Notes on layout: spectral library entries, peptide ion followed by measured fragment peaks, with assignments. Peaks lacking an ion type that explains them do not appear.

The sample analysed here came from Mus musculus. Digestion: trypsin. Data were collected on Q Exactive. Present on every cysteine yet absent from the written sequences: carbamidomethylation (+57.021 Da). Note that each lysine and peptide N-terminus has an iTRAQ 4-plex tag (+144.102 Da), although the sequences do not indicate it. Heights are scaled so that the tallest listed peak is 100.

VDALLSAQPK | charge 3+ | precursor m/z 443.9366
101.07 7 immonium Q
131.08 9 internal SA-CO
145.11 9 intact tag
159.08 8 internal SA
183.11 5 internal LS-H2O
187.07 2 internal DA
194.64 12 y(2)²⁺
200.10 4 internal AQ
201.12 2 internal LS
216.18 3 a(1)
244.18 4 b(1)
274.19 2 y(1)-NH3
287.14 2 internal SAQ
291.21 43 y(1)
359.20 21 b(2)
370.26 3 y(2)-H2O
388.27 100 y(2)
402.25 7 a(3)
430.24 80 b(3)
498.32 4 y(3)-H2O
499.30 22 y(3)-NH3
515.33 18 a(4)
543.33 72 b(4)
628.42 2 a(5)
656.41 12 b(5)
725.43 21 b(6)-H2O
743.44 4 b(6)
Conf.: 0.99

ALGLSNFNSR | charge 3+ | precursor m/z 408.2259
120.08 94 immonium F
145.11 49 intact tag
158.09 20 y(1)-NH3
175.12 49 y(1)
188.15 17 a(1)
202.08 8 internal SN
216.15 32 b(1)
234.12 8 internal NF-CO
245.12 12 y(2)-NH3
262.12 6 internal NF
262.15 28 y(2)
301.23 7 a(2)
329.23 24 b(2)
359.17 18 y(3)-NH3
376.19 40 y(3)
386.25 100 b(3)
471.34 22 a(4)
499.34 18 b(4)
523.26 34 y(4)
568.36 12 b(5)-H2O
586.37 6 b(5)
620.28 15 y(5)-NH3
637.30 13 y(5)
707.31 15 y(6)-NH3
Conf.: 0.99

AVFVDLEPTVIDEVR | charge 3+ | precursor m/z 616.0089
102.06 11 immonium E
120.08 3 immonium F
145.11 3 intact tag
158.09 2 y(1)-NH3
171.11 12 internal PT-CO
173.13 3 internal TV-CO
175.12 13 y(1)
181.10 12 internal PT-H2O
183.11 3 internal TV-H2O
188.15 2 a(1)
199.11 10 internal PT
201.12 7 internal TV
215.10 2 internal VD
216.15 10 b(1)
229.12 3 internal DL
243.13 2 internal LE
245.08 5 internal DE
257.16 3 y(2)-NH3
274.19 20 y(2)
280.17 7 internal PTV-H2O
287.22 4 a(2)
298.18 5 internal PTV
315.21 21 b(2)
358.16 3 internal DLE
385.22 1 y(3)-H2O
403.23 19 y(3)
411.26 2 internal PTVI
434.29 12 a(3)
457.23 2 internal VDLE
462.28 41 b(3)
464.76 5 y(8)²⁺
501.23 2 y(4)-NH3
518.26 17 y(4)
526.29 2 internal PTVID
533.36 3 a(4)
561.35 17 b(4)
631.34 31 y(5)
676.38 100 b(5)
730.41 29 y(6)
761.47 3 a(6)
789.46 14 b(6)
813.45 2 y(7)-H2O
831.46 29 y(7)
910.50 11 y(8)-H2O
918.51 8 b(7)
928.51 57 y(8)
1039.54 2 y(9)-H2O
1057.56 2 y(9)
Conf.: 0.99

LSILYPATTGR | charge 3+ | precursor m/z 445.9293
112.09 2 immonium R-NH3
136.08 100 immonium Y
141.10 15 internal PA-CO
145.11 10 intact tag
158.09 9 y(1)-NH3
169.10 12 internal PA
175.12 15 y(1)
185.09 2 internal TT-H2O
203.10 3 internal TT
215.11 8 y(2)-NH3
230.20 4 a(1)
232.14 5 y(2)
252.13 3 internal PAT-H2O
258.19 12 b(1)
270.14 4 internal PAT
292.66 4 y(6)-H2O²⁺
301.67 9 y(6)²⁺
316.16 6 y(3)-NH3
327.21 10 b(2)-H2O
333.19 8 y(3)
345.23 39 b(2)
416.23 2 y(4)-H2O
417.21 4 y(4)-NH3
430.31 30 a(3)
434.23 37 y(4)
440.30 26 b(3)-H2O
458.31 73 b(3)
487.26 9 y(5)-H2O
505.27 45 y(5)
543.40 7 a(4)
571.39 30 b(4)
584.32 7 y(6)-H2O
585.30 4 y(6)-NH3
602.33 59 y(6)
734.46 2 b(5)
765.39 2 y(7)
Conf.: 0.99